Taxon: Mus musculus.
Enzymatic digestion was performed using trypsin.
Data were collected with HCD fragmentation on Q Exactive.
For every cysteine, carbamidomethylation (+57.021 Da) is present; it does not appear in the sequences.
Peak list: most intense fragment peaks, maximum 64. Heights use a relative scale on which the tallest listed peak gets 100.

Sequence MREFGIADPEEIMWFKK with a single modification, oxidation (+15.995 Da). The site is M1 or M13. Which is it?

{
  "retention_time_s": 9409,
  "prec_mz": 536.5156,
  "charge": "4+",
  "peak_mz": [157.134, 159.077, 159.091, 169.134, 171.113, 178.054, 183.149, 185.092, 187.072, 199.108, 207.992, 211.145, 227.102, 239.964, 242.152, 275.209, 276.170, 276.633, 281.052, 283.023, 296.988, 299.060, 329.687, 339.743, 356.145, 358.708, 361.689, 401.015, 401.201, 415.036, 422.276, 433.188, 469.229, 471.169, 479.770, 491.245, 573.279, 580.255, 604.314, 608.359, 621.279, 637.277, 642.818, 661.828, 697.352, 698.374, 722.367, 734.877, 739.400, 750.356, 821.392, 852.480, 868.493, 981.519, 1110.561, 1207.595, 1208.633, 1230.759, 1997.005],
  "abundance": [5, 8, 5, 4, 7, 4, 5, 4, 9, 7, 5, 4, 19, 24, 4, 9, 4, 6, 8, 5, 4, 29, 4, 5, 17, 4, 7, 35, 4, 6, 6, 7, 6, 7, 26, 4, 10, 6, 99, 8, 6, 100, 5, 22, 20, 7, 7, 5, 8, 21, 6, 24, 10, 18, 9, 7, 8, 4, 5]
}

ion(s): y9++ at 604.314, b5+ at 637.277 and y6+ at 852.480 | fits: M1 | does not fit: M13. site: M1 | peptide: M(+15.99)REFGIADPEEIMWFKK.

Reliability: 0.99
Assignments: 275.209: y2+, 422.276: y3+, 608.359: y4+, 739.400: y5+, 852.480: y6+, 981.519: y7+, 1110.561: y8+, 1207.595: y9+, 604.314: y9++, 661.828: y10++, 697.352: y11++, 433.188: b3+, 580.255: b4+, 637.277: b5+, 750.356: b6+, 821.392: b7+, 722.367: y5-NH3+, 361.689: y5-NH3++, 573.279: b5-CH4SO+, 159.077: int. AD-CO, 171.113: int. GI, 187.072: int. AD, 199.108: int. PE-CO, 227.102: int. PE, 242.152: int. GIA, 276.170: int. FK, 356.145: int. PEE, 469.229: int. PEEI, 471.169: int. DPEE, 159.091: immonium W